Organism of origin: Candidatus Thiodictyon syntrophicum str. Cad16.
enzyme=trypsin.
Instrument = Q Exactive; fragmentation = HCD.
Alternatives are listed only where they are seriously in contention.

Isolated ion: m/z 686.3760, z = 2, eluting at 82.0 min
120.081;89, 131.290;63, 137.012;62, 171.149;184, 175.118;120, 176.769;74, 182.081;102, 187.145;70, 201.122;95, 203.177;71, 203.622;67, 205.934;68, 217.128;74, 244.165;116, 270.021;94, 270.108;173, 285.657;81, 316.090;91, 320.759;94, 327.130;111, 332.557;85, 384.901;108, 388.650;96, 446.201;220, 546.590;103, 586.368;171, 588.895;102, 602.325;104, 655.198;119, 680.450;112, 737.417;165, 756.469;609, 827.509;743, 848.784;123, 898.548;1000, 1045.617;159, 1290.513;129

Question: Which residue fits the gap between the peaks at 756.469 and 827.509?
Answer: Gap of 71.040 observed, consistent with residue mass 71.037 for alanine (A).

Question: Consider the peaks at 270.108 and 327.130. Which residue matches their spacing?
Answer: Difference 57.022, in line with glycine (G) (residue mass 57.021).

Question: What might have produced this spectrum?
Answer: GPDGFAAAVLAQVR
ID confidence: high, 99%

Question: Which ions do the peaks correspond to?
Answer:
120.081 → Imm-F
175.118 → y1
270.108 → b3
327.130 → b4
586.368 → y5
756.469 → y7
827.509 → y8
898.548 → y9
1045.617 → y10

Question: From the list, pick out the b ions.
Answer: b3 and b4.

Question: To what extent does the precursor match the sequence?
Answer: Since the calculated m/z is 686.3726, the error works out to +5.0 ppm.

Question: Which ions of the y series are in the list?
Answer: y1, y5, y7, y8, y9 and y10.